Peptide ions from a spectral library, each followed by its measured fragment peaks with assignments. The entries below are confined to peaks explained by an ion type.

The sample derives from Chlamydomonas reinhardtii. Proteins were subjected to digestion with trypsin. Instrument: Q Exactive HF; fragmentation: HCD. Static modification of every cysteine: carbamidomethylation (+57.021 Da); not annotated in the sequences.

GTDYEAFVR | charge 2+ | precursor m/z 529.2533
492.293  999 <y4+>
621.335  984 <y5+>
141.066  703 <b2-H2O+>
899.424  675 <y7+>
136.076  653 <imm(Y)>
784.398  640 <y6+>
131.082  634 <a2+>
256.093  629 <b3-H2O+>
175.119  618 <y1+>
251.103  548 <internal DY-CO>
159.077  361 <b2+>
421.256  300 <y3+>
274.187  175 <y2+>
274.103  174 <b3+>
120.081  141 <imm(F)>
603.323  138 <y5-H2O+>
257.162  137 <y2-NH3+>
217.081  125 <internal TD>
279.098  115 <internal DY>
102.055  100 <imm(E)>
293.113  91 <internal YE>
199.071  84 <internal TD-H2O>
219.113  83 <internal AF>
404.229  78 <y3-NH3+>
158.092  78 <y1-NH3+>
265.118  77 <internal YE-CO>
475.266  67 <y4-NH3+>
479.175  66 <internal DYEA>
408.137  61 <internal DYE>
364.150  42 <internal YEA>
348.155  41 <internal EAF>
189.087  41 <internal TD-CO>
881.416  39 <y7-H2O+>
247.144  39 <internal FV>
Assignment confidence: high

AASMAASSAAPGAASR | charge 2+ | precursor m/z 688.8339
558.299  999 <y6+>
874.437  941 <y10+>
945.474  787 <y11+>
787.405  674 <y9+>
1016.511  552 <y12+>
230.113  541 <b3+>
175.119  523 <y1+>
629.337  471 <y7+>
700.373  394 <y8+>
343.142  323 <b4-H2O+>
143.082  277 <b2+>
290.117  270 <internal ASM>
414.179  267 <b5-H2O+>
212.103  255 <b3-H2O+>
361.154  245 <b4+>
219.080  192 <internal SM>
432.191  188 <b5+>
104.053  170 <imm(M)>
272.106  150 <internal ASM-H2O>
541.274  131 <y6-NH3+>
191.086  114 <internal SM-CO>
115.087  106 <a2+>
572.254  105 <b7-H2O+>
485.218  101 <b6-H2O+>
333.190  85 <y3+>
274.123  80 <internal MAA>
203.086  79 <internal MA>
503.231  75 <b6+>
262.151  74 <y2+>
297.156  69 <internal AAPG>
998.503  65 <y12-H2O+>
Assignment confidence: high

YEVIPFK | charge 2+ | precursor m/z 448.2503
136.076  999 <imm(Y)>
391.234  641 <y3+>
265.118  325 <a2+>
293.113  201 <b2+>
129.102  196 <y1-H2O+>
147.113  146 <y1+>
294.182  88 <y2+>
120.081  62 <imm(F)>
130.086  60 <y1-NH3+>
504.322  52 <y4+>
732.425  46 <y6+>
603.385  44 <y5+>
102.056  31 <imm(E)>
392.185  31 <b3+>
373.221  30 <y3-H2O+>
714.414  23 <y6-H2O+>
Assignment confidence: high

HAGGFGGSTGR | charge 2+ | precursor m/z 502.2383
110.072  999 <imm(H)>
209.103  548 <b2+>
795.374  469 <y9+>
181.108  357 <a2+>
866.411  350 <y10+>
175.119  130 <y1+>
248.114  102 <b3-H2O+>
738.350  85 <y8+>
534.264  52 <y6+>
158.093  45 <y1-NH3+>
493.235  45 <prec-H2O++>
215.114  29 <y2-NH3+>
112.087  28 <imm(R-NH3)>
778.352  26 <y9-NH3+>
681.330  25 <y7+>
323.146  22 <b4+>
157.108  20 <y1-H2O+>
266.124  19 <b3+>
470.219  18 <b5+>
849.388  17 <y10-NH3+>
120.081  16 <imm(F)>
477.244  16 <y5+>
Assignment confidence: high

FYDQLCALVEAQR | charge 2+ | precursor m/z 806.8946
120.081  999 <imm(F)>
946.476  872 <y8+>
283.144  750 <a2+>
136.076  712 <imm(Y)>
786.447  443 <y7+>
175.119  419 <y1+>
1059.560  333 <y9+>
503.258  325 <y4+>
602.326  310 <y5+>
1302.647  300 <y11+>
715.411  299 <y6+>
374.213  294 <y3+>
311.139  270 <b2+>
244.093  254 <internal DQ>
101.071  248 <imm(Q)>
426.164  209 <b3+>
1187.622  144 <y10+>
407.156  142 <internal YDQ>
357.179  138 <internal DQL>
1170.602  103 <y10-NH3+>
303.178  87 <y2+>
279.097  78 <internal YD>
242.149  73 <internal QL>
200.103  70 <internal AQ>
345.159  65 <internal LCA>
585.303  65 <y5-NH3+>
Assignment confidence: high

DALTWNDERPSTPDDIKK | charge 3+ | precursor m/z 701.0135
129.102  999 <y1-H2O+>
187.071  436 <b2+>
159.076  284 <a2+>
901.441  274 <y15++>
503.320  229 <y4+>
147.113  223 <y1+>
850.913  209 <y14++>
275.208  169 <y2+>
758.378  167 <y13++ iso1>
388.292  148 <y3+>
757.878  133 <y13++>
159.092  126 <imm(W)>
300.156  125 <b3+>
643.340  118 <y11++>
130.087  93 <y1-NH3+>
383.193  91 <b4-H2O+>
401.202  77 <b4+>
328.115  62 <internal PDD>
715.398  48 <y6+>
Assignment confidence: high